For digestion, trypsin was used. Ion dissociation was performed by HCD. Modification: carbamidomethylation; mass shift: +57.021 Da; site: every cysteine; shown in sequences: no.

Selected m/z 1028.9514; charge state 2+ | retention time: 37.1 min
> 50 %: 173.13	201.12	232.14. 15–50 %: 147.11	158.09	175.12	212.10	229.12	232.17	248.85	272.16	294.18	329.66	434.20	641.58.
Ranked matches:
  SLAEGESVEYQVESDSDGR: 0.80
Fragment annotation: 158.09 = y1-NH3; 173.13 = a2; 175.12 = y1; 201.12 = b2; 229.12 = internal-VE; 232.14 = y2; 272.16 = b3; 434.20 = y4